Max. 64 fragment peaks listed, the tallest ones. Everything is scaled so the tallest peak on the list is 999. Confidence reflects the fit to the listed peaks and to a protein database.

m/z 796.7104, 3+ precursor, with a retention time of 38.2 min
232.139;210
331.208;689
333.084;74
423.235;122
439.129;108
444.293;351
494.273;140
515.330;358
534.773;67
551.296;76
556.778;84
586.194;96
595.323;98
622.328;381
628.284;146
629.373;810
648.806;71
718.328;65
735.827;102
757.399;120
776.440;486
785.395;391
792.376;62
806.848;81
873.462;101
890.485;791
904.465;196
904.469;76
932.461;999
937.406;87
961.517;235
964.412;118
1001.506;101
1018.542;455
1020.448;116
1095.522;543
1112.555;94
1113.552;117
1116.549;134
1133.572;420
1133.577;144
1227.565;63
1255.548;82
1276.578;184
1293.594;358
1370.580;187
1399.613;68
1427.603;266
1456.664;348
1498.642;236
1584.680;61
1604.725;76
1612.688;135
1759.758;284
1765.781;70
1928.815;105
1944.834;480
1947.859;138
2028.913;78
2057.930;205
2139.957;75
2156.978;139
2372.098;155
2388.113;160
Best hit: LTHAAGAYFYC[+57.0215]DGANFNAIVGR, probability 0.99
Chemical formula: C107H154N30O31S | Theoretical neutral mass: 2387.1117 Da | Bonds covered: 17 of 21 | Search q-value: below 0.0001 | Organism: Caulobacter vibrioides | Precursor neutral mass: 2387.109 Da | Order taken from the database: L1-A4, G21-R22
Annotated peaks:
- 232.14: y2
- 331.21: y3
- 333.08: int. C[+57.0215]DG
- 423.24: b4
- 439.13: int. YC[+57.0215]D
- 444.29: y4
- 494.27: b5
- 515.33: y5
- 551.30: b6
- 586.19: int. FYC[+57.0215]D
- 622.33: b7
- 628.28: b11²⁺
- 629.37: y6
- 757.40: a8
- 776.44: y7
- 785.40: b8
- 806.85: b15²⁺
- 873.46: y8-NH3
- 890.49: y8
- 904.47: a9
- 932.46: b9
- 937.41: b17²⁺
- 961.52: y9
- 964.41: b18-NH3²⁺
- 1001.51: y10-NH3
- 1018.54: y10
- 1020.45: b19-H2O²⁺
- 1095.52: b10
- 1116.55: y11-NH3
- 1133.57: y11
- 1227.57: a11
- 1255.55: b11
- 1276.58: y12-NH3
- 1293.59: y12
- 1370.58: b12
- 1399.61: a13
- 1427.60: b13
- 1456.66: y13
- 1498.64: b14
- 1612.69: b15
- 1759.76: b16
- 1944.83: b18
- 1947.86: y18-H2O
- 2057.93: b19
- 2139.96: b20-NH3
- 2156.98: b20
- 2388.11: precursor

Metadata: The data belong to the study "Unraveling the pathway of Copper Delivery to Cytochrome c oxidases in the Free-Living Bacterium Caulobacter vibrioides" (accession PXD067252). Derived from Caulobacter vibrioides NA1000. Experimental condition: strain: NA1000; material: whole cells. Cleaved with trypsin. The data come from timsTOF Pro.